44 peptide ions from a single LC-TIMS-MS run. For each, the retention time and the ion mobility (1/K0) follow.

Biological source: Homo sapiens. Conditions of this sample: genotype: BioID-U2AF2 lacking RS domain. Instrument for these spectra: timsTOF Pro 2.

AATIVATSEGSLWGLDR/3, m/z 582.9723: 78.8 min, 1/K0 0.889
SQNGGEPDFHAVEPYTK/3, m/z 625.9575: 53.0 min, 1/K0 0.927
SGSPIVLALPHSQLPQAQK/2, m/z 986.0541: 68.9 min, 1/K0 1.237
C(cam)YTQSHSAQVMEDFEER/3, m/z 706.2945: 53.4 min, 1/K0 0.907
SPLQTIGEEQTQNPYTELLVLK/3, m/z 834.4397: 92.4 min, 1/K0 1.065
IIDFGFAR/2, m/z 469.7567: 69.5 min, 1/K0 0.831
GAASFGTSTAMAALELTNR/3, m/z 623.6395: 81.2 min, 1/K0 0.921
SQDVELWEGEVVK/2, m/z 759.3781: 68.7 min, 1/K0 1.045
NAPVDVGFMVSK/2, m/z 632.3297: 65.8 min, 1/K0 0.941
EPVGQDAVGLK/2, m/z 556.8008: 43.8 min, 1/K0 0.911
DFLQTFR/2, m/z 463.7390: 68.0 min, 1/K0 0.837
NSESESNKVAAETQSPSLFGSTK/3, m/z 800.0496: 53.5 min, 1/K0 0.947
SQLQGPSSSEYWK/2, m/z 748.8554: 53.0 min, 1/K0 1.030
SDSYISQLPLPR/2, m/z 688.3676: 73.8 min, 1/K0 1.000
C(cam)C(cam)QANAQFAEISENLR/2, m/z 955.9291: 65.8 min, 1/K0 1.142
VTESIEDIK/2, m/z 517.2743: 45.4 min, 1/K0 0.872
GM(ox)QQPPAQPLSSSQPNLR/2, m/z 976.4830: 49.6 min, 1/K0 1.151
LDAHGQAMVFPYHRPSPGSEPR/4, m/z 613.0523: 49.3 min, 1/K0 0.962
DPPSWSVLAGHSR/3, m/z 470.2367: 58.6 min, 1/K0 0.822
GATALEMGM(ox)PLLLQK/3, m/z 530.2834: 75.6 min, 1/K0 0.834
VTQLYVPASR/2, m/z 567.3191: 49.5 min, 1/K0 0.916
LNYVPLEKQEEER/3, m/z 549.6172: 47.9 min, 1/K0 0.873
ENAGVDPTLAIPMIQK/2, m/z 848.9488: 80.1 min, 1/K0 1.092
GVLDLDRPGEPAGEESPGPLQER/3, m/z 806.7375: 65.2 min, 1/K0 0.956
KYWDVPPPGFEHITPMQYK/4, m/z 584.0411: 73.5 min, 1/K0 0.915
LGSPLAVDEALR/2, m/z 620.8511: 67.3 min, 1/K0 0.965
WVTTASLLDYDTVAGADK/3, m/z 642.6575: 83.3 min, 1/K0 0.918
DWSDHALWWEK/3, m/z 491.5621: 75.3 min, 1/K0 0.819
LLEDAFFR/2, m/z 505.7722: 73.4 min, 1/K0 0.853
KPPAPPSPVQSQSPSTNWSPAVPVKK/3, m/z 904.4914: 56.5 min, 1/K0 1.026
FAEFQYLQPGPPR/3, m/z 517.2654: 71.6 min, 1/K0 0.875
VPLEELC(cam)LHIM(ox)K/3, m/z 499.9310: 66.2 min, 1/K0 0.835
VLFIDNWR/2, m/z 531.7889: 76.8 min, 1/K0 0.897
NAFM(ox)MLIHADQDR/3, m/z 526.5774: 63.1 min, 1/K0 0.851
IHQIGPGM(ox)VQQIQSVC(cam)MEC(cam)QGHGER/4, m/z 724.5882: 54.8 min, 1/K0 0.974
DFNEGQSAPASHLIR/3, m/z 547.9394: 52.2 min, 1/K0 0.829
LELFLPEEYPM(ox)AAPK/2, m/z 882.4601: 83.6 min, 1/K0 1.108
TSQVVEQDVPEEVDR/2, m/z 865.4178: 52.1 min, 1/K0 1.099
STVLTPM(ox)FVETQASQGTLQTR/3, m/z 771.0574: 72.2 min, 1/K0 1.017
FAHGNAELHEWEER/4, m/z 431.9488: 41.7 min, 1/K0 0.798
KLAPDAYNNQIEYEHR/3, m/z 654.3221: 42.3 min, 1/K0 0.926
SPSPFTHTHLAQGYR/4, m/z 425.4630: 40.8 min, 1/K0 0.806
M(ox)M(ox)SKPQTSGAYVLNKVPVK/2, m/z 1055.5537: 47.5 min, 1/K0 1.233
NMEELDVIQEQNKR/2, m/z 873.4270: 54.7 min, 1/K0 1.169